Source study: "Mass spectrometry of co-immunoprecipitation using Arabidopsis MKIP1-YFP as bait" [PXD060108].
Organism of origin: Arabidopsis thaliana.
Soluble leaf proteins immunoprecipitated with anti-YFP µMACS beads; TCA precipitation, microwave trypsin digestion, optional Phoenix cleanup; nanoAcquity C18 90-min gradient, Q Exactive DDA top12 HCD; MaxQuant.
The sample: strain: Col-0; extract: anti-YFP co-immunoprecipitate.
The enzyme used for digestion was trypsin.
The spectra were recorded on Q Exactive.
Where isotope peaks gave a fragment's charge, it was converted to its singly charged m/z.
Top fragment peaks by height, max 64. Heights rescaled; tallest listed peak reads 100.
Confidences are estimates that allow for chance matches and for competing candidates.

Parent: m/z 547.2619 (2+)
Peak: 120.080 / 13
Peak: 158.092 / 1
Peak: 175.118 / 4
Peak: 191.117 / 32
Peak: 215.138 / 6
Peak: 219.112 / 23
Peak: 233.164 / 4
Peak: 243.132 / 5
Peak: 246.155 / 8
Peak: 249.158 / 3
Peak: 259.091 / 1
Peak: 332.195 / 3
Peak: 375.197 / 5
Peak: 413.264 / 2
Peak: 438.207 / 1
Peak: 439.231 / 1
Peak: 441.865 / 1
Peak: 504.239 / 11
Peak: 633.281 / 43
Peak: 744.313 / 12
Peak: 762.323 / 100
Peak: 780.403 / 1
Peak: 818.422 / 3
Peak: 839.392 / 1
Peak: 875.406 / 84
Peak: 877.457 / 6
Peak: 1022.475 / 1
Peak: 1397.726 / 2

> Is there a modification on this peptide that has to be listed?
The answer is no.

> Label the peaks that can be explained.
  175.118 y1 +R
  246.155 y2 +A
  375.197 y3 +E
  504.239 y4 +E
  633.281 y5 +E
  762.323 y6 +E
  875.406 y7 +I
  438.207 y7²⁺
  1022.475 y8 +F
  219.112 b2 +AF
  332.195 b3 +I
  158.092 y1-NH3
  744.313 y6-H2O
  191.117 a2
  215.138 internal IE-CO
  243.132 internal IE
  259.091 internal EE
  120.080 imm. F

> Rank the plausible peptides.
AFIEEEEAR 99%

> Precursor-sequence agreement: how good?
Referenced to the computed m/z of 547.2617, the error is +0.5 ppm.

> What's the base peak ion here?
For m/z 762.323, the assignment is y6: the last 6 residues (EEEEAR), charge 1+.

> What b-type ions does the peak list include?
b2 and b3.